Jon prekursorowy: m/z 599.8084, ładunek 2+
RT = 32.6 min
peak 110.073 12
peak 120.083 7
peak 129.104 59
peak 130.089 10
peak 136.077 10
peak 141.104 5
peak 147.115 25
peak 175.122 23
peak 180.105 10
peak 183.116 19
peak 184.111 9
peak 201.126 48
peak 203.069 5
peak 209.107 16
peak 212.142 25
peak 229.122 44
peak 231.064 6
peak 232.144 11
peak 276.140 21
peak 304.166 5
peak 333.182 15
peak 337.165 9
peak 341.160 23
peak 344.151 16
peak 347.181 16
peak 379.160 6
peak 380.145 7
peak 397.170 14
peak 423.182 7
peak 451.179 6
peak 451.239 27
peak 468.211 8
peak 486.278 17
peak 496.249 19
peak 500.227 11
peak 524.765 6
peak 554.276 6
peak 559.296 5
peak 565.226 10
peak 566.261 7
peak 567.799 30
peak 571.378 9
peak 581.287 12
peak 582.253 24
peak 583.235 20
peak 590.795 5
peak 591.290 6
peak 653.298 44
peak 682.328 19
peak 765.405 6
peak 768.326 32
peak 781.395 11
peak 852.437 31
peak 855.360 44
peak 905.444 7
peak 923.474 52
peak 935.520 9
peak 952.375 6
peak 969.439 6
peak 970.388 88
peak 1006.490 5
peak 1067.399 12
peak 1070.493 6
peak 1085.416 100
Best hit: M[Oxidation]KAAVWYGEK (confident)
Modifications: oxidation on M1 | Monoisotopic mass: 1197.5852 Da | Precursor error: +14.2 ppm | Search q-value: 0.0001 | Protein match: Butanediol dehydrogenase (bdhA, A0A1D2L4Z9) | Taxon: Brochothrix thermosphacta | Measured neutral mass: 1197.602 Da
Marked peaks:
129.10  y1-H2O
923.47  y8
852.44  y7
147.12  y1
212.14  b2-CH4SO
276.14  b2
682.33  y5
496.25  y4
347.18  b3
333.18  y3
781.40  y6
130.09  y1-NH3
136.08  imm Y
905.44  b8-H2O
591.29  p-NH3^2

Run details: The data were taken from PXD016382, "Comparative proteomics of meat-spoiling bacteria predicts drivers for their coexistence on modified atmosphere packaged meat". Experimental condition: material: bacterial cells; medium: meat simulation medium; time: exponential growth phase. Proteins were cut into peptides with trypsin. Fragmentation by HCD; spectra measured on Q Exactive HF-X.